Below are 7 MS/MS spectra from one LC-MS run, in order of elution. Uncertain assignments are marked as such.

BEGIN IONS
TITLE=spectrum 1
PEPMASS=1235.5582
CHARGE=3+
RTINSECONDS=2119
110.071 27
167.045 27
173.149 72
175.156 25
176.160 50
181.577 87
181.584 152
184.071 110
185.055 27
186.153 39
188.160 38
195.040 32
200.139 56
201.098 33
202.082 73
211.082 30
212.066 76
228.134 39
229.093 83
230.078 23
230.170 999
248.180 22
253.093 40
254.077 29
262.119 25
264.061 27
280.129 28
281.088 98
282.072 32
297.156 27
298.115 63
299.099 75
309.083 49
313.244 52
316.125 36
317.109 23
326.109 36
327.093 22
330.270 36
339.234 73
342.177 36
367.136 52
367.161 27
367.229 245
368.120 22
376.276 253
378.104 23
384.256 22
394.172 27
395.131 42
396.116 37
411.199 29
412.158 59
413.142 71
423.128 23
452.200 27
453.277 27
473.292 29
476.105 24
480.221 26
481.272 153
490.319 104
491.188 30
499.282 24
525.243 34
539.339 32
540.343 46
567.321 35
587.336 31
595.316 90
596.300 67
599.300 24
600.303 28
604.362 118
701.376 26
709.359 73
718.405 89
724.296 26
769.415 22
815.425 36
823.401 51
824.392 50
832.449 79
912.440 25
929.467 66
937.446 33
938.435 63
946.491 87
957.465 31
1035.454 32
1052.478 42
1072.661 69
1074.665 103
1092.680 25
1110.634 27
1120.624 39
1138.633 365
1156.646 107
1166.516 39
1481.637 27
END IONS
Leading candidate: (tmt)-HNNNNNN(deam)NS(ph)NNINSNNINSNNINNNNNK(tmt) (prob. 0.45) or (tmt)-HNNNNN(deam)NNS(ph)NNINSNNINSNNINNNNNK(tmt) (prob. 0.25) or (tmt)-HNNNN(deam)NNNS(ph)NNINSNNINSNNINNNNNK(tmt) (prob. 0.15)
Interpreted peaks for the first candidate:
- 110.071: imm. H
- 230.170: tag ion
- 298.115: int(NSN-H2O)
- 316.125: int(NSN)
- 339.234: a1
- 342.177: int(NNI)
- 367.229: b1
- 376.276: y1
- 453.277: a2
- 473.292: y2-NH3
- 481.272: b2
- 490.319: y2
- 567.321: a3
- 587.336: y3-NH3
- 595.316: b3
- 604.362: y3
- 701.376: y4-NH3
- 709.359: b4
- 718.405: y4
- 815.425: y5-NH3
- 823.401: b5
- 832.449: y5
- 929.467: y6-NH3
- 937.446: b6
- 946.491: y6
- 1035.454: b7-NH3
- 1052.478: b7
- 1166.516: b8

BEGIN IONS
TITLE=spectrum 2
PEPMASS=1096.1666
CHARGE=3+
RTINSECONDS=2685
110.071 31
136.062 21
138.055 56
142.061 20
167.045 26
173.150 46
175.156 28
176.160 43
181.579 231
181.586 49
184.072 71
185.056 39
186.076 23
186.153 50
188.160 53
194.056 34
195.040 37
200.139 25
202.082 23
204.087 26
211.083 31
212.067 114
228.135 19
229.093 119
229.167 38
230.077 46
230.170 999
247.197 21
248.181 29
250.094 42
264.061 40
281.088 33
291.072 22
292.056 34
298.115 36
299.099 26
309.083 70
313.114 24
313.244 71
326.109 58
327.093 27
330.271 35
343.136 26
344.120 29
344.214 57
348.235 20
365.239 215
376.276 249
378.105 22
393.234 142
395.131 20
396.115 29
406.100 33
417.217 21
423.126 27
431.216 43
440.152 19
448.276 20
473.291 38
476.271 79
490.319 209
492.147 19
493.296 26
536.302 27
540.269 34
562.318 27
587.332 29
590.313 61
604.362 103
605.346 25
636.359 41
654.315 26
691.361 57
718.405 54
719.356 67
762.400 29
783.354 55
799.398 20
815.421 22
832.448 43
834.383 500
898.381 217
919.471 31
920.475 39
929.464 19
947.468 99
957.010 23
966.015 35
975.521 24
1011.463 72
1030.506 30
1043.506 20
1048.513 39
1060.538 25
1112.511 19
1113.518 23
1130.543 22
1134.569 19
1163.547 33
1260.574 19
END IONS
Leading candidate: (tmt)-YM(ox)NEDITNNNNN(deam)INNNSNNNNNNK(tmt) as its M+1 isotope (prob. 0.10) or (tmt)-YM(ox)NEDITNNNN(deam)NINNNSNNNNNNK(tmt) as its M+1 isotope (prob. 0.10) or (tmt)-YM(ox)NEDITNNN(deam)NNINNNSNNNNNNK(tmt) as its M+1 isotope (prob. 0.10) or (tmt)-YM(ox)NEDITNNNNNIN(deam)NNSNNNNNNK(tmt) as its M+1 isotope (prob. 0.10)
Interpreted peaks for the first candidate:
- 230.170: tag ion
- 343.136: int(NNN)
- 344.120: int(NNN(deam))
- 365.239: a1
- 376.276: y1
- 393.234: b1
- 473.291: y2-NH3
- 476.271: b2-CH4SO
- 490.319: y2
- 540.269: b2
- 587.332: y3-NH3
- 590.313: b3-CH4SO
- 604.362: y3
- 654.315: b3
- 718.405: y4
- 719.356: b4-CH4SO
- 783.354: b4
- 815.421: y5-NH3
- 832.448: y5
- 834.383: b5-CH4SO
- 898.381: b5
- 929.464: y6-NH3
- 947.468: b6-CH4SO
- 1011.463: b6
- 1043.506: y7-NH3
- 1048.513: b7-CH4SO
- 1060.538: y7
- 1112.511: b7
- 1113.518: b7 isotope
- 1130.543: y8-NH3

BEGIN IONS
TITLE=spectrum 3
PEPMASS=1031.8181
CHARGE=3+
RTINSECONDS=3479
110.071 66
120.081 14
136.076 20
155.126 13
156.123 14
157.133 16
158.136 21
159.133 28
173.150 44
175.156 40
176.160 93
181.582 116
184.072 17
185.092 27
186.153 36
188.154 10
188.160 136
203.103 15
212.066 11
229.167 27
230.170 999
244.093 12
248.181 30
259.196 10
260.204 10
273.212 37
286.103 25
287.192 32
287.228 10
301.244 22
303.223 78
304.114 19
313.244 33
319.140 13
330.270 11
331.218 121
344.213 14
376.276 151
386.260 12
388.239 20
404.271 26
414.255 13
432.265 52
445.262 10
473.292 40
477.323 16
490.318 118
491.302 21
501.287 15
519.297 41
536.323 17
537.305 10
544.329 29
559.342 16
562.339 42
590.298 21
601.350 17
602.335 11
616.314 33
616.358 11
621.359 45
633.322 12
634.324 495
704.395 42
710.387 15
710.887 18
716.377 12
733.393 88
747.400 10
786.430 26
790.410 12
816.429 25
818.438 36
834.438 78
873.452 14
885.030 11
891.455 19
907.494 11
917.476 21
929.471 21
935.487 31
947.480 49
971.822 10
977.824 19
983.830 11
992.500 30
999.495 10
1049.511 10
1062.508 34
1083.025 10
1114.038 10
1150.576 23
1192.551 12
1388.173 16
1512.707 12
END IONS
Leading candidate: (tmt)-TTSDVTTTNS(ph)YEK(tmt)DENM(ox)MNK(tmt) as its M+1 isotope (prob. 0.80) or (tmt)-TTSDVTTT(ph)NSYEK(tmt)DENM(ox)MNK(tmt) as its M+1 isotope (prob. 0.10) or (tmt)-TTSDVTTTNSY(ph)EK(tmt)DENM(ox)MNK(tmt) as its M+1 isotope (prob. 0.05)
Interpreted peaks for the first candidate:
- 136.076: imm. Y
- 230.170: tag ion
- 286.103: int(TSD-H2O)
- 303.223: a1
- 304.114: int(TSD)
- 331.218: b1
- 376.276: y1
- 404.271: a2
- 414.255: b2-H2O
- 432.265: b2
- 473.292: y2-NH3
- 490.318: y2
- 491.302: a3
- 501.287: b3-H2O
- 519.297: b3
- 602.335: int(EK(tmt)D)
- 616.314: b4-H2O
- 621.359: y3
- 634.324: b4
- 704.395: y4-CH4SO
- 716.377: int(K(tmt)DEN)
- 733.393: b5
- 816.429: b6-H2O
- 818.438: y5-CH4SO
- 834.438: b6
- 907.494: a7
- 917.476: b7-H2O
- 935.487: b7
- 947.480: y6-CH4SO
- 992.500: b14-H3PO4++
- 1062.508: y7-CH4SO
- 1114.038: b16-H3PO4++
- 1150.576: b9

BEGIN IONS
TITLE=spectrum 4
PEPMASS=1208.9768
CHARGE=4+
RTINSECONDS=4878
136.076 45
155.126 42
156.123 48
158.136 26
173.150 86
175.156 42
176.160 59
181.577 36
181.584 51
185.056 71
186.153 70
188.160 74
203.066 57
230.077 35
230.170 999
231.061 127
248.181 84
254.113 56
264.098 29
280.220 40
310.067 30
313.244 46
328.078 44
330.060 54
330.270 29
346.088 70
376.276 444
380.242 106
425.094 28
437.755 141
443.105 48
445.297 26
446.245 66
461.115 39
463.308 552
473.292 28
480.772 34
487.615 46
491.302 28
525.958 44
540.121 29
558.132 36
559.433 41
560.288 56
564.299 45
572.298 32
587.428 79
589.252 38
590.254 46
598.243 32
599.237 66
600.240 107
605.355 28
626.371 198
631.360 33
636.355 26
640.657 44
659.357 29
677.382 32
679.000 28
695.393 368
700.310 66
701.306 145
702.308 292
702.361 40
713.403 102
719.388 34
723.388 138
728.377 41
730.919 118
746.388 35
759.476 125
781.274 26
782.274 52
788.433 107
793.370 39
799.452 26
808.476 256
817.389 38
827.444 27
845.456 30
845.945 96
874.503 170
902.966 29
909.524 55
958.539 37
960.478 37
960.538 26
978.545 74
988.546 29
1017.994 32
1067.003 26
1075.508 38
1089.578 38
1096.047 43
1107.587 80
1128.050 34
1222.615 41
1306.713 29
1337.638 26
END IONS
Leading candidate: (tmt)-K(tmt)GDDNK(tmt)DDDNDDDDDDDDNDDDDDDES(ph)TIS(ph)YSK(tmt) as its M+1 isotope (prob. 0.95)
Interpreted peaks:
- 136.076: imm. Y
- 203.066: int(DD-CO)
- 230.077: int(DN)
- 230.170: tag ion
- 231.061: int(DD)
- 346.088: int(DDD)
- 376.276: y1
- 380.242: b3++
- 437.755: b4++
- 445.297: y2-H2O
- 461.115: int(DDDD)
- 463.308: y2
- 473.292: int(K(tmt)D)
- 487.615: b7+++
- 525.958: b8+++
- 559.433: a1
- 564.299: b9+++
- 587.428: b1
- 626.371: y3
- 640.657: b11+++
- 679.000: b12+++
- 695.393: y4-H3PO4
- 702.361: int(DDNK(tmt))
- 730.919: b7++
- 759.476: b3
- 788.433: b8++
- 793.370: y4
- 808.476: y5-H3PO4
- 845.945: b9++
- 874.503: b4
- 902.966: b10++
- 909.524: y6-H3PO4
- 960.478: b11++
- 988.546: b5
- 1017.994: b12++
- 1067.003: b13-NH3++
- 1075.508: b13++

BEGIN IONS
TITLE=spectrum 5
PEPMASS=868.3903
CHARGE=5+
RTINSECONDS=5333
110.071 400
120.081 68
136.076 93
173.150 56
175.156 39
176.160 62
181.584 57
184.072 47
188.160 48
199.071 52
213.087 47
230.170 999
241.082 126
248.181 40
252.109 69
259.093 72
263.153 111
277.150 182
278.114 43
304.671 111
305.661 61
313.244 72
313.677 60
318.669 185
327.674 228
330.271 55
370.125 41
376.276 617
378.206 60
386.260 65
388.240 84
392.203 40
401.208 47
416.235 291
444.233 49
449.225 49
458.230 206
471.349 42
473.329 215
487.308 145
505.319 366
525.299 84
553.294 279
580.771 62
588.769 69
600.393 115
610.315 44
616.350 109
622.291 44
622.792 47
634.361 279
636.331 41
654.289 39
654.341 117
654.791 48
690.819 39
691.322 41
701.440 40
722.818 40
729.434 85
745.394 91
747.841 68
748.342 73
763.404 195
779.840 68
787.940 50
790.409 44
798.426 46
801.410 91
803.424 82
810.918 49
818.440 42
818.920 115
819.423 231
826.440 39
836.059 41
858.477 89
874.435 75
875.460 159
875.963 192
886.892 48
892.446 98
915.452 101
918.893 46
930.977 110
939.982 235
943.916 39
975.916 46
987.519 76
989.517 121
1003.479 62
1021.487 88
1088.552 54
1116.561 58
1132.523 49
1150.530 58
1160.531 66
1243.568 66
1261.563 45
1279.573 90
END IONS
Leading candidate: (tmt)-GEHTFNMNM(ox)HNYNNNS(ph)EVELK(tmt)EEEEEEEK(tmt) as its M+1 isotope (prob. 0.40) or (tmt)-GEHTFNMNM(ox)HNYN(deam)NNS(ph)EVELK(tmt)EEEEEEEK(tmt) (prob. 0.35) or (tmt)-GEHTFNMNM(ox)HNYNN(deam)NS(ph)EVELK(tmt)EEEEEEEK(tmt) (prob. 0.10)
Interpreted peaks for the first candidate:
- 110.071: imm. H
- 120.081: imm. F
- 136.076: imm. Y
- 230.170: tag ion
- 241.082: int(EE-H2O)
- 252.109: int(HN)
- 259.093: int(EE)
- 277.150: b3++
- 278.114: int(NY)
- 318.669: b4-H2O++
- 327.674: b4++
- 376.276: y1
- 388.240: a2
- 392.203: b5-H2O++
- 401.208: b5++
- 416.235: b2
- 449.225: b6-H2O++
- 458.230: b6++
- 471.349: int(LK(tmt))
- 487.308: y2-H2O
- 505.319: y2
- 525.299: a3
- 553.294: b3
- 580.771: b8++
- 600.393: int(ELK(tmt))
- 616.350: y3-H2O
- 634.361: y3
- 636.331: b4-H2O
- 654.289: b9++
- 654.341: b4
- 654.791: b9++ isotope
- 722.818: b10++
- 729.434: int(ELK(tmt)E)
- 745.394: y4-H2O
- 763.404: y4
- 779.840: b11++
- 801.410: b5
- 818.920: y9++
- 819.423: y9++ isotope
- 874.435: y5-H2O
- 875.460: y10++
- 875.963: y10++ isotope
- 892.446: y5
- 915.452: b6
- 930.977: y11-H2O++
- 939.982: y11++
- 989.517: y12++
- 1003.479: y6-H2O
- 1021.487: y6
- 1088.552: y14-H3PO4++
- 1132.523: y7-H2O
- 1150.530: y7
- 1160.531: b8
- 1243.568: b9-CH4SO
- 1261.563: y8-H2O
- 1279.573: y8

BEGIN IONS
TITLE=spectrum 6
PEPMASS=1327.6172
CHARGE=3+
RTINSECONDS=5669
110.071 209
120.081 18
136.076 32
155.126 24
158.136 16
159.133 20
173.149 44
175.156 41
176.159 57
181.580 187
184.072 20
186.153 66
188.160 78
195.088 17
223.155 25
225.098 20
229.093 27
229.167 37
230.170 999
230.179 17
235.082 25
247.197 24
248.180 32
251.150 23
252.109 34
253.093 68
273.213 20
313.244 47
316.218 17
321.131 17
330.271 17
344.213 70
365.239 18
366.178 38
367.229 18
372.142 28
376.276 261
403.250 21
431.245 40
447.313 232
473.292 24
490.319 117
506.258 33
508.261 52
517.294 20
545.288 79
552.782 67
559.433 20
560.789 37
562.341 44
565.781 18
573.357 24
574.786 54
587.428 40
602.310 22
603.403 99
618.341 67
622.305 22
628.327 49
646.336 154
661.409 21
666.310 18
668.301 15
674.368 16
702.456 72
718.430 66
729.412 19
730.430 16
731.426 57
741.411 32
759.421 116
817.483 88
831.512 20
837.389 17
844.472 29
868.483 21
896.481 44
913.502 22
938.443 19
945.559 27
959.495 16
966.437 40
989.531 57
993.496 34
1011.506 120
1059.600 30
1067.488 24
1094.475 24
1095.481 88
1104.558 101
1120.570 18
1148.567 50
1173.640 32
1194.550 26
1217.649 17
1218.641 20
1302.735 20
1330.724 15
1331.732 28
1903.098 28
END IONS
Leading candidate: (tmt)-K(tmt)DDGDDILVSK(tmt)NDEDDDDDDDNS(ph)VDAK(tmt) as its M+2 isotope (prob. 0.98)
Interpreted peaks:
- 230.170: tag ion
- 376.276: y1
- 447.313: y2
- 552.782: b6++
- 559.433: a1
- 562.341: y3
- 587.428: b1
- 661.409: y4
- 702.456: b2
- 730.430: y5-H3PO4
- 731.426: y5-H3PO4 isotope
- 817.483: b3
- 844.472: y6-H3PO4
- 959.495: y7-H3PO4
- 989.531: b5
- 1104.558: b6
- 1217.649: b7
- 1302.735: a8
- 1330.724: b8
- 1331.732: b8 isotope

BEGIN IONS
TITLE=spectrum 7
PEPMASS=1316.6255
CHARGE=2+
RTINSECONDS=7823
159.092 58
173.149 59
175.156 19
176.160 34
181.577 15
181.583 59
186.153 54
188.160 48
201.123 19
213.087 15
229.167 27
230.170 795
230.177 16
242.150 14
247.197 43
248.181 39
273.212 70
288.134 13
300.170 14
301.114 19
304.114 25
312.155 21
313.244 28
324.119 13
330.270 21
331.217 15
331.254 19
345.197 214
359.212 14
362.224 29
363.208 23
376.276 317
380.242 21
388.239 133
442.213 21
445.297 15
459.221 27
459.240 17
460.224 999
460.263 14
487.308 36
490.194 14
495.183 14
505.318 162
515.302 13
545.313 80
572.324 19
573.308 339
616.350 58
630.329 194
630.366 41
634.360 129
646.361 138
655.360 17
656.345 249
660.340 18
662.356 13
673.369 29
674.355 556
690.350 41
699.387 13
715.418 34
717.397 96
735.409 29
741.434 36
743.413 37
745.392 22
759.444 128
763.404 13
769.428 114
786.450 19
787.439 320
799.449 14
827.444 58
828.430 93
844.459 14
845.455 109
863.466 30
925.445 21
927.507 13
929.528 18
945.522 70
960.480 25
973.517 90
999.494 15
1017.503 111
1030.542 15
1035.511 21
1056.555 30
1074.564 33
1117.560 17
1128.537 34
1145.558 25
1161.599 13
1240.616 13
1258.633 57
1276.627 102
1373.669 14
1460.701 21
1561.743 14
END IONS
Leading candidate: (tmt)-DN(deam)LTLWT(ph)SDLQGDQTEEK(tmt) (prob. 0.90)
Interpreted peaks:
- 159.092: imm. W
- 230.170: tag ion
- 242.150: int(LQ)
- 300.170: int(LW)
- 301.114: int(QGD)
- 345.197: b1
- 376.276: y1
- 442.213: b2-H2O
- 460.224: b2
- 487.308: y2-H2O
- 505.318: y2
- 545.313: a3
- 573.308: b3
- 616.350: y3-H2O
- 634.360: y3
- 646.361: a4
- 656.345: b4-H2O
- 674.355: b4
- 717.397: y4-H2O
- 735.409: y4
- 759.444: a5
- 769.428: b5-H2O
- 787.439: b5
- 845.455: y5-H2O
- 863.466: y5
- 945.522: a6
- 960.480: y6-H2O
- 973.517: b6
- 1017.503: y7-H2O
- 1035.511: y7
- 1056.555: b7-H3PO4
- 1145.558: y8-H2O
- 1373.669: y10-H2O
- 1460.701: y11-H2O
- 1561.743: y12-H3PO4

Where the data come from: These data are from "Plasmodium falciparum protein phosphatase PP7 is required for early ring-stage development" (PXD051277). Taxon: Plasmodium falciparum 3D7. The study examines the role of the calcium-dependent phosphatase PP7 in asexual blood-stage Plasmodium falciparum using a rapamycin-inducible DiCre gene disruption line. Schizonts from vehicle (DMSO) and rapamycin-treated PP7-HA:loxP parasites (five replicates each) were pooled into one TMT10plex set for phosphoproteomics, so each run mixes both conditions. Sample conditions: strain: 3D7 DiCre PP7-HA:loxP; material: schizonts (saponin-lysed parasite pellet); medium: RPMI 1640 with Albumax II in human erythrocytes; extract: SMOAC phosphopeptide enrichment, basic reversed-phase fractionation; tmt channels: vehicle (DMSO) vs rapamycin-induced PP7 disruption, 5 each; fraction: fraction 4. The proteins were cleaved with trypsin. Precursors were fragmented using HCD; instrument: Orbitrap Eclipse.